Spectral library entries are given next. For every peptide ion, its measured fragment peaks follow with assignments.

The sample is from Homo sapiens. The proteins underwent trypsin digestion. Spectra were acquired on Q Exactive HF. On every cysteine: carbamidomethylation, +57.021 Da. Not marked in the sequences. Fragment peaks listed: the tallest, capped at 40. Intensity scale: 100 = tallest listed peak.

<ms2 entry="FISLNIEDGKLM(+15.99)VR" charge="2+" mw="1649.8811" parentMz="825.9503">
<moz>110.072 120.081 129.102 147.113 151.051 173.129 175.120 200.140 201.124 228.135 229.119 233.165 257.093 261.160 288.204 315.167 330.182 348.193 515.283 595.815 655.430 663.877 695.874 719.425 770.455 808.468 834.452 899.497 963.496 1009.536 1012.582 1022.568 1076.579 1126.625 1172.599 1190.622 1326.742 1342.725 1390.740 1396.691</moz>
<relInt>22 62 24 16 29 23 25 14 52 18 49 100 41 52 18 27 37 44 16 15 27 16 31 36 21 14 30 54 72 23 26 20 35 49 25 48 39 16 34 37</relInt>
<ion>"" "imm. F" "" "" "" "int IS-CO" "y1" "int LN-CO" "int IS" "int LN" "" "a2" "" "b2" "" "int SLN" "b3-H2O" "b3" "" "y10^2+" "y6-CH4SO" "y12-CH4SO^2+" "y12^2+" "y6" "y7-CH4SO" "" "y7" "y8-CH4SO" "y8" "" "y9-CH4SO" "" "y9" "y10-CH4SO" "" "y10" "y12-CH4SO" "" "y12" ""</ion>
</ms2>
Match confidence: 99%

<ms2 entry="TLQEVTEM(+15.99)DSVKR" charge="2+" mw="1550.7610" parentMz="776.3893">
<moz>129.103 136.076 147.113 175.119 187.145 214.157 215.139 230.114 242.150 258.109 332.110 343.201 357.178 445.159 472.241 489.314 628.320 628.815 660.321 660.814 661.303 669.323 745.384 758.387 759.369 768.425 768.915 816.429 846.443 880.415 917.472 981.469 1016.539 1027.544 1080.539 1145.582 1209.583 1273.639 1312.724 1337.641</moz>
<relInt>45 15 14 47 100 14 36 12 21 40 20 23 12 18 29 21 11 18 18 29 18 12 14 12 15 15 20 15 12 17 57 63 33 15 35 38 32 15 12 13</relInt>
<ion>"" "" "" "y1" "a2" "int LQ-CO" "b2" "int QE-CO" "int LQ" "int QE" "" "b3" "int QEV" "" "b4" "y4" "" "" "y11-H2O^2+" "y11-NH3^2+" "" "y11^2+" "" "" "" "" "" "" "" "y7" "y8-CH4SO" "y8" "y9-CH4SO" "" "y9" "y10-CH4SO" "y10" "y11-CH4SO" "" "y11"</ion>
</ms2>
Match confidence: 99%